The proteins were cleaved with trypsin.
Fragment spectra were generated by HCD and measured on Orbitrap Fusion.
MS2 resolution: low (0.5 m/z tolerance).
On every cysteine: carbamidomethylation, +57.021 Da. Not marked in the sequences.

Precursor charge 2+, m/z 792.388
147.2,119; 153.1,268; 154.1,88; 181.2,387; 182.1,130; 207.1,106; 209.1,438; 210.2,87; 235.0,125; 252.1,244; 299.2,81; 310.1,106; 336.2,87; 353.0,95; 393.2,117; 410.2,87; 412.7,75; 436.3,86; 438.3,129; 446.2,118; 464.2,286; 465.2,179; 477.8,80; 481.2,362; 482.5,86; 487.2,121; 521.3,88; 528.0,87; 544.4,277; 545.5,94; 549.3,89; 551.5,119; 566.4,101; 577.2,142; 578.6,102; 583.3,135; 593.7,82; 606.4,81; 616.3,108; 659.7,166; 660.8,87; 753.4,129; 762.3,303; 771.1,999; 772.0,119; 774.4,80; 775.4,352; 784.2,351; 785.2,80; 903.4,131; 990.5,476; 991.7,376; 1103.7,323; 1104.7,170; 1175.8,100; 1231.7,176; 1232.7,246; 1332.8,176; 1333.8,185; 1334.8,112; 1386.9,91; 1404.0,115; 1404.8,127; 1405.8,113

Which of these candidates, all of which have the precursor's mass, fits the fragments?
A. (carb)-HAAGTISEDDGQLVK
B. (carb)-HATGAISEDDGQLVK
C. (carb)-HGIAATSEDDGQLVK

It is B, (carb)-HATGAISEDDGQLVK.

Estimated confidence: fairly confident
Interpreted peaks: y1 147.2; a1 153.1; b1 181.2; b2 252.1; b3 353.0; b4 410.2; b5 481.2; y5 544.4; y5 M+1 545.5; a6 566.4; y6 659.7; y6 M+1 660.8; y7 774.4; y8 903.4; y9 990.5; y9 M+1 991.7; y10 1103.7; y10 M+1 1104.7; y12 1231.7; y13 1332.8; y13 M+1 1333.8; y14 1404.0; y14 M+1 1404.8